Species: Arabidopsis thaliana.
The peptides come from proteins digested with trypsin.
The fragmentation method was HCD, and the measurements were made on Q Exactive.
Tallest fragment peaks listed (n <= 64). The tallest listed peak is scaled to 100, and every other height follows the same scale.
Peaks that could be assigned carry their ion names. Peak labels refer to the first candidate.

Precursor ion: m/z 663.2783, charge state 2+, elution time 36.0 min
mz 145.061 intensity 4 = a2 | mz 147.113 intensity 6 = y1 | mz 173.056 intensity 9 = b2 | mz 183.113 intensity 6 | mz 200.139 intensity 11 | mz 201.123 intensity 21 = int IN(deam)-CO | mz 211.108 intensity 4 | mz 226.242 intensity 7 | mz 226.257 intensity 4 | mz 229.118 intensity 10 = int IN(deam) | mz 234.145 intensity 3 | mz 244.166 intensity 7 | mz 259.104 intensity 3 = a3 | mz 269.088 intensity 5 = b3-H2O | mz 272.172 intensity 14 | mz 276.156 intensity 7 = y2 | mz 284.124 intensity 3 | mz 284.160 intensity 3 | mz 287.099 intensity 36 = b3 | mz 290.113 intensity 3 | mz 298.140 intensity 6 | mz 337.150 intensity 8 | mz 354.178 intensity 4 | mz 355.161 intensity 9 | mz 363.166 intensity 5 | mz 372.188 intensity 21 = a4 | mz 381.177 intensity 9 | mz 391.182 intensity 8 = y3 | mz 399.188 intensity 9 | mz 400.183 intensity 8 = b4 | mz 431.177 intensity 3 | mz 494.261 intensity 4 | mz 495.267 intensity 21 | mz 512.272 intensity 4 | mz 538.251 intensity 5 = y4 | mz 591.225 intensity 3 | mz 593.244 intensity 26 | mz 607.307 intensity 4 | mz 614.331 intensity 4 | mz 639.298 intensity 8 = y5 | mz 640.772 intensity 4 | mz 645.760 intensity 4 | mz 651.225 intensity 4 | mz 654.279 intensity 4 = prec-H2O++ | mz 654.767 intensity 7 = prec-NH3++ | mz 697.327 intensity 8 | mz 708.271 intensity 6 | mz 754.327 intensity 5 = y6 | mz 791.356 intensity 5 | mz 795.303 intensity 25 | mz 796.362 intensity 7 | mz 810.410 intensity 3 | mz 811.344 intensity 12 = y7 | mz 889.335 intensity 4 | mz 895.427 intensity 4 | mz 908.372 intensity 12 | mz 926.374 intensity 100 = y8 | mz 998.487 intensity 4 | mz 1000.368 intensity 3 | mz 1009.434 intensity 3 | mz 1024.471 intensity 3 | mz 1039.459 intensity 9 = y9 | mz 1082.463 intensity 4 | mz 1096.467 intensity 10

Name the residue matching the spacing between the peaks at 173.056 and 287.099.
Observed difference: 114.043. Matching residue: asparagine (N). Residue mass: 114.043.

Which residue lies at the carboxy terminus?
K (lysine).

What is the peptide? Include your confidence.
GDNIN(deam)GDTFDEK (prob. 0.99)

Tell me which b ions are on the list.
b2, b3 and b4.

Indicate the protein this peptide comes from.
Phospho-2-dehydro-3-deoxyheptonate aldolase 1, chloroplastic (DHS1, P29976), residues 204 to 215; number of other genes with the same peptide: 2.